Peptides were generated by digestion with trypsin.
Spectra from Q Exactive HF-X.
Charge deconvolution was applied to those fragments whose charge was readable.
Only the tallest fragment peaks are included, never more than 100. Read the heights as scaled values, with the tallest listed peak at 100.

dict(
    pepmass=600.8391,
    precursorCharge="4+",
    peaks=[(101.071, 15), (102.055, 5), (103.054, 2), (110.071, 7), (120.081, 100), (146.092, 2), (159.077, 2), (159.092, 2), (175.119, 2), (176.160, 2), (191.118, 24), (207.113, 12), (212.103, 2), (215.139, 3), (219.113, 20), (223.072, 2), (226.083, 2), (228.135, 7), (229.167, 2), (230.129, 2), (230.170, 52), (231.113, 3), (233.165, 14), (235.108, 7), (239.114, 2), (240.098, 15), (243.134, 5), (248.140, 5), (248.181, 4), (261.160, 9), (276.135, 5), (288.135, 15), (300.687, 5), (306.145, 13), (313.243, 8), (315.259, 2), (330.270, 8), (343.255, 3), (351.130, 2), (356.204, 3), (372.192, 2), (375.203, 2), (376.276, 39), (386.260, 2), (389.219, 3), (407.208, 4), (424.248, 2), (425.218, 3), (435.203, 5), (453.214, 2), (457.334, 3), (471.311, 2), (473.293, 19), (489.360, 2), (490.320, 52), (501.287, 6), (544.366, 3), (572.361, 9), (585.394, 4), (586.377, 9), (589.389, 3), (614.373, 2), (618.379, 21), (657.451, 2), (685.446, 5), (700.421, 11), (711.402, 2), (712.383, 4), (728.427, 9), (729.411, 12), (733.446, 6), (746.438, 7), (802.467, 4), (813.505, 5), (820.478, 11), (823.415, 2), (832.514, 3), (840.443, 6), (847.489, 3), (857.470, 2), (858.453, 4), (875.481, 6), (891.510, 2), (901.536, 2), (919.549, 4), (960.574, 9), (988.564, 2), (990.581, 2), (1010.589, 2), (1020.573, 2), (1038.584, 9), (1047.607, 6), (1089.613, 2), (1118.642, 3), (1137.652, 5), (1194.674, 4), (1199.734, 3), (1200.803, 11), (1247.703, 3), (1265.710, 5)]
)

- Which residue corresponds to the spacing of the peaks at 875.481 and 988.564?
  The gap equals 113.083 and corresponds to leucine or isoleucine (L/I), which has a residue mass of 113.084.

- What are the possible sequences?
  1. FASFIDK[+229.1629]VQFLEQQNK[+229.1629] (confidence 0.99)

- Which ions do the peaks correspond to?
  376.28 (y1), 490.32 (y2), 618.38 (y3), 746.44 (y4), 875.48 (y5), 988.56 (y6), 219.11 (b2), 306.15 (b3), 453.21 (b4), 1038.58 (b7), 1137.65 (b8), 1265.71 (b9), 473.29 (y2-NH3), 728.43 (y4-H2O), 729.41 (y4-NH3), 857.47 (y5-H2O), 858.45 (y5-NH3), 288.14 (b3-H2O), 435.20 (b4-H2O), 1020.57 (b7-H2O), 1247.70 (b9-H2O), 191.12 (a2), 425.22 (a4), 1010.59 (a7), 159.08 (int. AS), 207.11 (int. SF-CO), 215.14 (int. LE-CO), 228.14 (int. VQ), 233.17 (int. FI-CO), 235.11 (int. SF), 243.13 (int. LE), 248.14 (int. QF-CO), 261.16 (int. FI), 276.14 (int. QF), 375.20 (int. VQF), 389.22 (int. QFL), 457.33 (int. K[+229.1629]V), 572.36 (int. DK[+229.1629]V), 585.39 (int. K[+229.1629]VQ), 586.38 (int. IDK[+229.1629]), 685.45 (int. IDK[+229.1629]V), 700.42 (int. DK[+229.1629]VQ), 733.45 (int. FIDK[+229.1629]), 101.07 (immonium Q), 102.06 (immonium E), 120.08 (immonium F), 230.17 (whole tag)

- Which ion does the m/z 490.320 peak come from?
  m/z 490.320 is labelled y2, which refers to the last 2 residues (NK), charge 1+.

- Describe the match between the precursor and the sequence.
  Calculated m/z: 600.8386; error: +0.8 ppm.

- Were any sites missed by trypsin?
  1 found, after K7.

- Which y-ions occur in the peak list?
  y1, y2, y3, y4, y5 and y6.